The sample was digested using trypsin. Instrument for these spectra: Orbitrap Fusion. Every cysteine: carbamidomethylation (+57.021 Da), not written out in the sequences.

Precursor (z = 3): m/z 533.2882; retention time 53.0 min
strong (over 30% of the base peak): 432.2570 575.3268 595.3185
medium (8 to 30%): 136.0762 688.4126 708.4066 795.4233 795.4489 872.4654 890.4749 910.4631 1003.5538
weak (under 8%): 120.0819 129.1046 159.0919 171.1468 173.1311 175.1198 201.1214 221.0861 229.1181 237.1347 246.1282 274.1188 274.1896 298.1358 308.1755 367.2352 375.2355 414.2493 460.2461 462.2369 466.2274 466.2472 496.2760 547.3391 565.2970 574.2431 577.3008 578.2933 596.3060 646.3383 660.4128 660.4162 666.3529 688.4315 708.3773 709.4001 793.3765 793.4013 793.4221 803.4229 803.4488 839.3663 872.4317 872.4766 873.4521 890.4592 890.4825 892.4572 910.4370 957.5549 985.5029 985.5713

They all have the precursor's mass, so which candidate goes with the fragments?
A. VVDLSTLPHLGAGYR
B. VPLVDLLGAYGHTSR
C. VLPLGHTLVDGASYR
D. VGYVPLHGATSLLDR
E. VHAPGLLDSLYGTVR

E - VHAPGLLDSLYGTVR. Matched b and y ions: 2 for A, 1 for B, 1 for C, 1 for D and 16 for E.

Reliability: confident
Peak labels: [(175.1198, "y1"), (274.1896, "y2"), (375.2355, "y3"), (432.2570, "y4"), (595.3185, "y5"), (708.4066, "y6"), (795.4233, "y7"), (910.4631, "y8"), (237.1347, "b2"), (308.1755, "b3"), (462.2369, "b5"), (575.3268, "b6"), (688.4126, "b7"), (803.4488, "b8"), (890.4749, "b9"), (1003.5538, "b10"), (414.2493, "y4-H2O"), (577.3008, "y5-H2O"), (578.2933, "y5-NH3"), (892.4572, "y8-H2O"), (872.4654, "b9-H2O"), (547.3391, "a6"), (660.4162, "a7"), (201.1214, "internal SL"), (229.1181, "internal LD"), (496.2760, "internal PGLLD"), (136.0762, "imm(Y)")]